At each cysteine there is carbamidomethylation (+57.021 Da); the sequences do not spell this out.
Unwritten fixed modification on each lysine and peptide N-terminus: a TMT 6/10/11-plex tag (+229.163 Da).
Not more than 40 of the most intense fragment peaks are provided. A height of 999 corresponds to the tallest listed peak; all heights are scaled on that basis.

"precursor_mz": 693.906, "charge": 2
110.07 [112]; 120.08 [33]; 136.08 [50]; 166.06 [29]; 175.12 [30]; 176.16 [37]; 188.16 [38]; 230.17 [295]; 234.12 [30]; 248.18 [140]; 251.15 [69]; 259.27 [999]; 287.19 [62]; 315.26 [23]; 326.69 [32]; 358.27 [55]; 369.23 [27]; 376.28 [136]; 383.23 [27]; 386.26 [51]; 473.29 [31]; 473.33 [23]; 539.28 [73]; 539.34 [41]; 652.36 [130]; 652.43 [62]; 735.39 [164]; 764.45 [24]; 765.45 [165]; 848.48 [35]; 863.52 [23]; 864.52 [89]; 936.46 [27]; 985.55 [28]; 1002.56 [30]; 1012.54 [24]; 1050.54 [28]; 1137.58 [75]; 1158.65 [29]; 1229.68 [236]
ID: GVSFDLYK (confidence 99%)
PTMs: only the fixed ones
Molecular formula: C60[13C]8H105N11[15N]2O17
Share of listed intensity explained: 28%
Protein match: Dipeptide transport ATP-binding protein DppD (dppD, P26905)
Protein positions: 26-33
Protein's organism: Bacillus subtilis
Order not fixed by the main ion series: F4-D5
Annotation:
  120.08 imm F
  136.08 imm Y
  230.17 intact tag
  287.19 b1
  358.27 a2
  376.28 y1
  386.26 b2
  473.29 b3
  539.34 y2
  652.43 y3
  735.39 b5
  848.48 b6

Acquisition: The analysed material came from Bacillus subtilis PY79. Sample conditions: strain: PY79; material: mature spores; extract: high pH reversed-phase peptide fraction; fraction: 5. The digest was prepared with trypsin. The peptides were measured on Orbitrap Fusion.